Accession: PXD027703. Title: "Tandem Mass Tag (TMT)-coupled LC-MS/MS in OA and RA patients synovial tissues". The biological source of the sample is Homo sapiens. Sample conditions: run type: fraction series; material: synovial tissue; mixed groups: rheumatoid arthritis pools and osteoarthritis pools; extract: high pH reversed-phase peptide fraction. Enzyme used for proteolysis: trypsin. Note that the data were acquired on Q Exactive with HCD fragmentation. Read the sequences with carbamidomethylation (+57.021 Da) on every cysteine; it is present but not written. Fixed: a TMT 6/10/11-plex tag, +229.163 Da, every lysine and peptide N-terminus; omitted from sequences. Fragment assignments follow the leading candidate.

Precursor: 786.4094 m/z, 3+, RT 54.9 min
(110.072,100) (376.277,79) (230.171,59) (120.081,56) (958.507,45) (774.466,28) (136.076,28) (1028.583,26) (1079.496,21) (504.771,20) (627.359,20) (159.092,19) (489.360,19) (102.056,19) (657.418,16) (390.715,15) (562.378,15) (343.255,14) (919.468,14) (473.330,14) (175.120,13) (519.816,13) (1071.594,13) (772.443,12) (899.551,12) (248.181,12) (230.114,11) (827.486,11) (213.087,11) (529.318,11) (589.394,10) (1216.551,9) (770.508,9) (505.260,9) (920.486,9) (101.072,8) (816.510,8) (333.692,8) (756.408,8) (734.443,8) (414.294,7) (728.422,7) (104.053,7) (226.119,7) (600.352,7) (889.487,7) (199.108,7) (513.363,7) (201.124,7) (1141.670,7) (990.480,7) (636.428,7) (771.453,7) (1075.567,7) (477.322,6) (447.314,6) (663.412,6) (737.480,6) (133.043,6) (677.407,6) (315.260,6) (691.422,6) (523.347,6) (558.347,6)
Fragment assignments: y1 175.120 | y5 627.359 | y6 756.408 | y7 919.468 | y8 1079.496 | y9 1216.551 | b1 343.255 | b3 558.347 | b4 657.418 | b5 770.508 | b6 899.551 | b7 1028.583 | b8 1141.670 | a1 315.260 | immonium Q 101.072 | immonium E 102.056 | immonium H 110.072 | immonium C(cam) 133.043 | immonium Y 136.076 | intact tag 230.171
Potential peptides:
1. LQSVLEEIHCYEPQLNR (99%)
Chemical formula: C100[13C]4H166N27[15N]O32S; Theoretical neutral mass: 2356.2048 Da; Error: +0.7 ppm; Source protein: Nesprin-1 (SYNE1, Q8NF91); Location: 3216-3232; Measured neutral mass: 2356.206 Da; Stretches of unproven order: Q2-S3, P13-N16